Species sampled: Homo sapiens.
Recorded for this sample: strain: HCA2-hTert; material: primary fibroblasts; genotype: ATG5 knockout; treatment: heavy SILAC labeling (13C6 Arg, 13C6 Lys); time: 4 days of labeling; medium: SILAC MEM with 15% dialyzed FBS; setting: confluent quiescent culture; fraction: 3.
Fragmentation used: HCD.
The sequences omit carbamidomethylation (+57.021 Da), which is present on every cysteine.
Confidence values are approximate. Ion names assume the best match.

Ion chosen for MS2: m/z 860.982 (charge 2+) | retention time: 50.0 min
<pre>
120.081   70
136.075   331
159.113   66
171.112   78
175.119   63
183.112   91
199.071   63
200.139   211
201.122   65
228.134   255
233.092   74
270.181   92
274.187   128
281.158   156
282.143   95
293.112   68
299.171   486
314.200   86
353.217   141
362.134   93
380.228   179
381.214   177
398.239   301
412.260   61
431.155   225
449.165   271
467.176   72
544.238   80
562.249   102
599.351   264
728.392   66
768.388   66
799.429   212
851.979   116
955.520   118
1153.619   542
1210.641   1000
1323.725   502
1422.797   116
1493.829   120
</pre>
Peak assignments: {"171.11": "internal VA", "175.12": "y1", "200.14": "a2", "228.13": "b2", "270.18": "internal VAV", "274.19": "y2", "281.16": "b3-H2O", "282.14": "b3-NH3", "299.17": "b3", "380.23": "b4-H2O", "381.21": "b4-NH3", "398.24": "b4", "599.35": "y5", "728.39": "y6", "799.43": "y7", "851.98": "precursor-H2O²⁺", "955.52": "y9", "1153.62": "y11", "1210.64": "y12", "1323.73": "y13", "1422.80": "y14", "1493.83": "y15"}
Candidates:
1) QVAVLGPTGVAEPVEVR (99%)
Cleavages seen: 11 of 16; Measured neutral mass: 1719.949 Da; Stretches of unproven order: Q1-V2, P7-T8, G9-V10, P13-E15